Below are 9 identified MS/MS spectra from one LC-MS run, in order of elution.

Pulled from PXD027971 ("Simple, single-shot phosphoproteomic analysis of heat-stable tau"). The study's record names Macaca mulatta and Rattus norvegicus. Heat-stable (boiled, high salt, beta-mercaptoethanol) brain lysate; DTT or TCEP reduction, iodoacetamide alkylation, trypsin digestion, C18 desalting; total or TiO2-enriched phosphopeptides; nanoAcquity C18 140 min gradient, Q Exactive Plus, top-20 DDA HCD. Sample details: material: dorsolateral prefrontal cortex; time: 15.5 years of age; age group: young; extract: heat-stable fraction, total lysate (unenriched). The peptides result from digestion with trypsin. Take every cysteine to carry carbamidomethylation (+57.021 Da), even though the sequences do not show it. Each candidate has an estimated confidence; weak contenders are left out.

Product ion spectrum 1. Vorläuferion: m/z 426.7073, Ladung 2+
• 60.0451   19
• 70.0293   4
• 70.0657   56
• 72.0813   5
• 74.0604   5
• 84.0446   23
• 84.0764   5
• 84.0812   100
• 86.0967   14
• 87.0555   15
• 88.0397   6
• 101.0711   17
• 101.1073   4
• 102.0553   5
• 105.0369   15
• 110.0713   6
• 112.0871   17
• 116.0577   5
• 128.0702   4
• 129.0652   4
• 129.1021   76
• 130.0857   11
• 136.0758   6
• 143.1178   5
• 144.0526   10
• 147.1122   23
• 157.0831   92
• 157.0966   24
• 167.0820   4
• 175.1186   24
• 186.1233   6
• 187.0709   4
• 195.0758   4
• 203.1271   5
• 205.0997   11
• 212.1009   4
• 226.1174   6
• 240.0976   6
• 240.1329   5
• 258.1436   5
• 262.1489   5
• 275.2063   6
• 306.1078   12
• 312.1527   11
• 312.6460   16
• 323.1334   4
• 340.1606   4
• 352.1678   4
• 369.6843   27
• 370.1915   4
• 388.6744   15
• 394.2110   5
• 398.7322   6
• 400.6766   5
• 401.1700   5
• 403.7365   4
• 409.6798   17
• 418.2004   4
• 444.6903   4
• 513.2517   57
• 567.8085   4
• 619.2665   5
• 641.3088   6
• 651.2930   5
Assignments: 175.1186 is y1+ +R, 262.1489 is y2+ +S, 513.2517 is y5+ +GGH, 641.3088 is y6+ +Q, 369.6843 is y7++ +P, 212.1009 is b2+ +NP, 340.1606 is b3+ +Q, 312.1527 is y6-H2O++, 312.6460 is y6-NH3++, 195.0758 is b2-NH3+, 323.1334 is b3-NH3+, 87.0555 is a1+, 60.0451 is Imm-S, 70.0657 is Imm-P, 84.0446 is Imm-Q-NH3, 101.0711 is Imm-Q, 110.0713 is Imm-H, 112.0871 is Imm-R-NH3
Rank 1: NPQGGHSR (90%)
Backbone bonds with an ion: 5 of 7
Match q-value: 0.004
Species: Macaca mulatta

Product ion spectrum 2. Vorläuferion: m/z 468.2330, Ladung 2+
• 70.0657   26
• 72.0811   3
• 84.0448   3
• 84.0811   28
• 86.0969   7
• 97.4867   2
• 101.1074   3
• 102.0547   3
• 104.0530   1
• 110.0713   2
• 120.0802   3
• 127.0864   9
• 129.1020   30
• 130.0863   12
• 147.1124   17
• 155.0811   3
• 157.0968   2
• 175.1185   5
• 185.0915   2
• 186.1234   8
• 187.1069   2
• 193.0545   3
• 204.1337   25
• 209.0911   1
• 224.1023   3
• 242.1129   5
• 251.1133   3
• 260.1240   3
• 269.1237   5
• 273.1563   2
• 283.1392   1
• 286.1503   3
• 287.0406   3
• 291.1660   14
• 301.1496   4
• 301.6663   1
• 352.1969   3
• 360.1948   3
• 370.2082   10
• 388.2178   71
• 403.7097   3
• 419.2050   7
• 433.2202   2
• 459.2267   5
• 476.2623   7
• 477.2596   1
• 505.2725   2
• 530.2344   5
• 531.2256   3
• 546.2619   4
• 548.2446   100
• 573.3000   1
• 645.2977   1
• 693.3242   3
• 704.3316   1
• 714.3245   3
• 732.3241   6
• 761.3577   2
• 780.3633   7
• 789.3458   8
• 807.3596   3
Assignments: 147.1124 is y1+ +K, 204.1337 is y2+ +G, 291.1660 is y3+ +S, 388.2178 is y4+ +P, 403.7097 is y7++ +RFD, 286.1503 is b2+ +ER, 433.2202 is b3+ +F, 548.2446 is b4+ +D, 645.2977 is b5+ +P, 732.3241 is b6+ +S, 789.3458 is b7+ +G, 129.1020 is y1-H2O+, 130.0863 is y1-NH3+, 186.1234 is y2-H2O+, 187.1069 is y2-NH3+, 273.1563 is y3-H2O+, 370.2082 is y4-H2O+, 269.1237 is b2-NH3+, 530.2344 is b4-H2O+, 714.3245 is b6-H2O+, 102.0547 is a1+, 704.3316 is a6+, 761.3577 is a7+, 459.2267 is parent-H2O++, 157.0968 is PS-CO internal, 185.0915 is PS internal, 224.1023 is PSG-H2O internal, 242.1129 is PSG internal, 419.2050 is RFD internal, 70.0657 is Imm-P, 84.0448 is Imm-E-H2O, 84.0811 is Imm-K-NH3, 101.1074 is Imm-K, 120.0802 is Imm-F
Rank 1: ERFDPSGK (99%)
Backbone bonds with an ion: 7 of 7
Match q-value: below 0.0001

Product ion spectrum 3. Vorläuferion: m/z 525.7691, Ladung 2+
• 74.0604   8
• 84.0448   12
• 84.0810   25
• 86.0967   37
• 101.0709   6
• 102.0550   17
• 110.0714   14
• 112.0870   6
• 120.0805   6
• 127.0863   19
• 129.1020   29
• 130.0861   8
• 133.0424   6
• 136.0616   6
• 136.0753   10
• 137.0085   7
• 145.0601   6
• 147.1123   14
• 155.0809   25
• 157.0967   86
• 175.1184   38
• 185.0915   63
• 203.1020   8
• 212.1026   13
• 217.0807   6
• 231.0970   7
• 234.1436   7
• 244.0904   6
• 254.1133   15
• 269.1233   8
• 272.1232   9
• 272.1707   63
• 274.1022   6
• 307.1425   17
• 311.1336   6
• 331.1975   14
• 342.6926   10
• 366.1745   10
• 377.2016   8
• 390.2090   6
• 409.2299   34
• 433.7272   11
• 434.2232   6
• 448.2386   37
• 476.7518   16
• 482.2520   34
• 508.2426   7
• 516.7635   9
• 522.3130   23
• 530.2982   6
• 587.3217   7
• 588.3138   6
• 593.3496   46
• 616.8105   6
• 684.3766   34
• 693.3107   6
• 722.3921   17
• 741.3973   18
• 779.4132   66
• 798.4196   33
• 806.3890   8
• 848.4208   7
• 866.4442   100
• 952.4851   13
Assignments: 175.1184 is y1+ +R, 272.1707 is y2+ +P, 409.2299 is y3+ +H, 522.3130 is y4+ +L, 593.3496 is y5+ +A, 722.3921 is y6+ +E, 779.4132 is y7+ +G, 390.2090 is y7++, 866.4442 is y8+ +S, 433.7272 is y8++, 482.2520 is y9++ +P, 185.0915 is b2+ +SP, 272.1232 is b3+ +S, 254.1133 is b3-H2O+, 311.1336 is b4-H2O+, 157.0967 is a2+, 516.7635 is parent-H2O++, 145.0601 is SG internal, 274.1022 is SGE internal, 84.0448 is Imm-E-H2O, 86.0967 is Imm-L/I, 102.0550 is Imm-E, 110.0714 is Imm-H, 112.0870 is Imm-R-NH3
Rank 1: SPSGEALHPR (99%)
Backbone bonds with an ion: 9 of 9
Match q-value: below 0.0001

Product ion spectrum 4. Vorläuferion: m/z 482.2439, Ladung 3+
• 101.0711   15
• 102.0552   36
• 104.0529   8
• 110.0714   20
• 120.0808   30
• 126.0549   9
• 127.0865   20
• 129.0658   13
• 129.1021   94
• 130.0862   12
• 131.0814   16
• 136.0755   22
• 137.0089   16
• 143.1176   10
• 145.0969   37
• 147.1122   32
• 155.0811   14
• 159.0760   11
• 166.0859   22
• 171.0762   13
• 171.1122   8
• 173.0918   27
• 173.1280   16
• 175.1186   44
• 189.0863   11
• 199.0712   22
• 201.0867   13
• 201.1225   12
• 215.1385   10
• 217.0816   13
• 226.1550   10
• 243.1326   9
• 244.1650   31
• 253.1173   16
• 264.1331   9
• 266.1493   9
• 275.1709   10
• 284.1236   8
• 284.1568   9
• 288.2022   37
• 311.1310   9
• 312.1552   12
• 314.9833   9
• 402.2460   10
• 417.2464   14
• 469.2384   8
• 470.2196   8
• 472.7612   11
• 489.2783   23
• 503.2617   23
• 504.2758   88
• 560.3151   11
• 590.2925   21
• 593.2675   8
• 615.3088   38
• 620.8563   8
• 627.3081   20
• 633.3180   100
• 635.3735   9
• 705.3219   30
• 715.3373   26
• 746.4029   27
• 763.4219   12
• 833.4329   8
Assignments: 147.1122 is y1+ +K, 275.1709 is y3+ +GA, 503.2617 is y5+ +PM, 590.2925 is y6+ +S, 705.3219 is y7+ +D, 159.0760 is b2+ +SA, 627.3081 is b7+, 129.1021 is y1-H2O+, 130.0862 is y1-NH3+, 201.1225 is y2-NH3+, 131.0814 is a2+, 102.0552 is Imm-E, 104.0529 is Imm-M
Rank 1: SAKPGEGLDSPMGAK (90%)
Backbone bonds with an ion: 7 of 14
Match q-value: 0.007

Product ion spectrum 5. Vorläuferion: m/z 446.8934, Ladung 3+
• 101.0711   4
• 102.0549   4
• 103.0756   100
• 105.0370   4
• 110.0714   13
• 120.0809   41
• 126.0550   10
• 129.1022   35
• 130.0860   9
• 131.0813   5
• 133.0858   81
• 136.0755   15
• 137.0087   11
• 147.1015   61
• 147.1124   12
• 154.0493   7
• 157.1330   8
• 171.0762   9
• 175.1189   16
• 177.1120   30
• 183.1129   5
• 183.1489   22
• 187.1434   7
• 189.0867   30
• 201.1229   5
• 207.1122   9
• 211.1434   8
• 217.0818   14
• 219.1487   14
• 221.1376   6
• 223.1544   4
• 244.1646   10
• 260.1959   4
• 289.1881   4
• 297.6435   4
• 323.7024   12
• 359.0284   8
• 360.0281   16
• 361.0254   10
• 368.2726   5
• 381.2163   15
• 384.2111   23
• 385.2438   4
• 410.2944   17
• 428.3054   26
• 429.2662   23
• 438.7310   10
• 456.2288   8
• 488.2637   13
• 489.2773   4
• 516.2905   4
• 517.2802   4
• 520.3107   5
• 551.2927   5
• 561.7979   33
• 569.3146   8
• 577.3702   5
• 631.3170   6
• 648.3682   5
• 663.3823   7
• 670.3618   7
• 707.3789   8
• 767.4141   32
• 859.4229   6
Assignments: 175.1189 is y1+ +R, 323.7024 is y5++, 381.2163 is y6++ +D, 438.7310 is y7++ +D, 488.2637 is y8++ +V, 561.7979 is y9++ +F, 217.0818 is b2+ +SE, 516.2905 is y4-NH3+, 859.4229 is y7-NH3+, 189.0867 is a2+, 102.0549 is Imm-E, 120.0809 is Imm-F
Rank 1: SEFVDDITTRR (99%)
Backbone bonds with an ion: 6 of 10
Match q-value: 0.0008

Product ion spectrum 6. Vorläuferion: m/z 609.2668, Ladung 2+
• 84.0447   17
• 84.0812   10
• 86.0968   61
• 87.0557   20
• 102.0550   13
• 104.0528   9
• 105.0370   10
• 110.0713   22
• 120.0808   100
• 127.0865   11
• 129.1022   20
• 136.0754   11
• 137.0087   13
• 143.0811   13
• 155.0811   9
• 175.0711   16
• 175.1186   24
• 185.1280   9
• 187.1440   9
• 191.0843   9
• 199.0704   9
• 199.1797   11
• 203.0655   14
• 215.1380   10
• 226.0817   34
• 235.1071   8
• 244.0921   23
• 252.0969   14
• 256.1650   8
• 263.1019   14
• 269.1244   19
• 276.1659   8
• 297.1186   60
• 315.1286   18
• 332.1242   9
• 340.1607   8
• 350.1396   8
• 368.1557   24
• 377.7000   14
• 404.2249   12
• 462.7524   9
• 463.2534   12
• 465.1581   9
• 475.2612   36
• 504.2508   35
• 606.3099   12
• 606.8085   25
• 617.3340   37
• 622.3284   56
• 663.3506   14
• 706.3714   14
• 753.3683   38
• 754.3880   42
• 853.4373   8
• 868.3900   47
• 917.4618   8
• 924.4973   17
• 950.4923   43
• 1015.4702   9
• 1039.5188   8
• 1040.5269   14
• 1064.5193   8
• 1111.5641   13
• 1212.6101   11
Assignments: 175.1186 is y1+ +R, 276.1659 is y2+ +T, 404.2249 is y3+ +Q, 475.2612 is y4+ +A, 622.3284 is y5+ +F, 753.3683 is y6+ +M, 868.3900 is y7+ +D, 1015.4702 is y8+ +F, 203.0655 is b2+ +DS, 465.1581 is b4+ +FD, 332.1242 is b3-H2O+, 175.0711 is a2+, 84.0447 is Imm-Q-NH3, 104.0528 is Imm-M, 120.0808 is Imm-F
Rank 1: DSFDMFAQTR (99%)
Backbone bonds with an ion: 8 of 9
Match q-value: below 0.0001

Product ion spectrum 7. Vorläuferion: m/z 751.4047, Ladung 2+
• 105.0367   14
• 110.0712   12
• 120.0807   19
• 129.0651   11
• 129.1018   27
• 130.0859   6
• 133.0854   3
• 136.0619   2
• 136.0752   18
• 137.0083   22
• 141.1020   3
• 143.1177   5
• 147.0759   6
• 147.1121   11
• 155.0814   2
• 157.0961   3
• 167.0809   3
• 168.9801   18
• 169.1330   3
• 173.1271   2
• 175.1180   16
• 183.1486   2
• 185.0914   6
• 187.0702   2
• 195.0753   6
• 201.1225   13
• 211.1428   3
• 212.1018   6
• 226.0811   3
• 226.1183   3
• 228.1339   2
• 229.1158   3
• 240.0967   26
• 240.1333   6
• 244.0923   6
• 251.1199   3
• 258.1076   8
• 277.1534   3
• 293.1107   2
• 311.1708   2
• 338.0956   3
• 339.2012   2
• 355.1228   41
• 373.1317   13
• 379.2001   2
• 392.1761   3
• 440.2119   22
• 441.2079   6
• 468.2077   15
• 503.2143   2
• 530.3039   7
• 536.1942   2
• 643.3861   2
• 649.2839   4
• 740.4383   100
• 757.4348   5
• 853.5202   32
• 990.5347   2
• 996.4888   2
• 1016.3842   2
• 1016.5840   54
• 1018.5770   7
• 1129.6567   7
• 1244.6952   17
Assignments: 175.1180 is y1+ +R, 530.3039 is y5+, 643.3861 is y6+ +I, 740.4383 is y7+ +P, 853.5202 is y8+ +L, 1016.5840 is y9+ +Y, 1244.6952 is y11+ +DI, 258.1076 is b2+ +EQ, 373.1317 is b3+ +D, 649.2839 is b5+ +IY, 240.0967 is b2-H2O+, 355.1228 is b3-H2O+, 468.2077 is b4-H2O+, 183.1486 is LP-CO internal, 201.1225 is DI-CO internal, 211.1428 is LP internal, 229.1158 is DI internal, 244.0923 is QD internal, 277.1534 is IY internal, 136.0752 is Imm-Y
Rank 1: EQDIYLPIANVAR (99%)
Backbone bonds with an ion: 8 of 12
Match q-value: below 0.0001

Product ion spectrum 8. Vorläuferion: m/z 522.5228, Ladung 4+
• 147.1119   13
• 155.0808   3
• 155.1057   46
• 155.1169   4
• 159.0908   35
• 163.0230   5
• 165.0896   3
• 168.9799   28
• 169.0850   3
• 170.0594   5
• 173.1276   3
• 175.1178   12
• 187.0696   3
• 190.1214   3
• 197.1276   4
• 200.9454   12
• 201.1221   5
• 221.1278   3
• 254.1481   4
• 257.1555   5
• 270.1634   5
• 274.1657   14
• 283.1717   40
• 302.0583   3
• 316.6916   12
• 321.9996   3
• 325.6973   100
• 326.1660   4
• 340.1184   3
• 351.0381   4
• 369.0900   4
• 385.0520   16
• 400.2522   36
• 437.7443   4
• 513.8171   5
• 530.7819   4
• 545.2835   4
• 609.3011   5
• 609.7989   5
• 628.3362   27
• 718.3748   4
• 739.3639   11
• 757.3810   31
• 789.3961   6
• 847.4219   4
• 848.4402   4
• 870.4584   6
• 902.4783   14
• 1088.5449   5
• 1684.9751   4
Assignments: 147.1119 is y1+ +K, 400.2522 is y4+ +PGV, 628.3362 is y6+ +NN, 757.3810 is y7+ +E, 870.4584 is y8+ +I, 789.3961 is b7+, 902.4783 is b8+ +L, 1088.5449 is b9+ +W, 609.3011 is b10++ +E, 739.3639 is y7-H2O+, 254.1481 is PGV internal, 159.0908 is Imm-W, 609.7989 is b10++ 13C
Rank 1: RKGFNEGLWEIENNPGVK (90%)
Backbone bonds with an ion: 8 of 17
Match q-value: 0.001

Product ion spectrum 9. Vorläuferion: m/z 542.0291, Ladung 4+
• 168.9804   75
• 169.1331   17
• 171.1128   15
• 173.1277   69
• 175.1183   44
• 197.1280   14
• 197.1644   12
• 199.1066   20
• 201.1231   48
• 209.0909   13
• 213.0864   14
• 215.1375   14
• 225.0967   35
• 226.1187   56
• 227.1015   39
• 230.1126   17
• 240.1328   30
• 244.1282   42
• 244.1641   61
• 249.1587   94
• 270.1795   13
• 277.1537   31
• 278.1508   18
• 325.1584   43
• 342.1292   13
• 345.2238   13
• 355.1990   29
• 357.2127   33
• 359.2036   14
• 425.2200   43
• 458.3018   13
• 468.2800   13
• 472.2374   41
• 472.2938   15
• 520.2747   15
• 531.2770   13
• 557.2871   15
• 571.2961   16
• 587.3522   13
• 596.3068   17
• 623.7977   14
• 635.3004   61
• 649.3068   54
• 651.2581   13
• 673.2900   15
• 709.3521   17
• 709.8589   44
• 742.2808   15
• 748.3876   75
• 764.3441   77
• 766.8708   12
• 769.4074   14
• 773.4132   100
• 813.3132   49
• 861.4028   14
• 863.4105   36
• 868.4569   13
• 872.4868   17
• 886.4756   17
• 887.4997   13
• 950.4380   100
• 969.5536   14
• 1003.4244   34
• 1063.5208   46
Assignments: 278.1508 is y2+ +MK, 425.2200 is y3+ +F, 649.3068 is y5+ +SH, 325.1584 is y5++, 764.3441 is y6+ +D, 863.4105 is y7+ +V, 950.4380 is y8+ +S, 1063.5208 is y9+ +L, 596.3068 is y10++ +K, 709.3521 is y12++ +PE, 766.8708 is y13++ +D, 277.1537 is b2+ +LY, 520.2747 is b4+ +DK, 748.3876 is b6+ +ID, 249.1587 is a2+, 342.1292 is DPE internal, 355.1990 is PEK internal, 357.2127 is DKI internal, 468.2800 is PEKL internal, 472.2374 is DKID internal
Rank 1: LYDKIDPEKLSVDSHFMK (99%)
Backbone bonds with an ion: 12 of 17
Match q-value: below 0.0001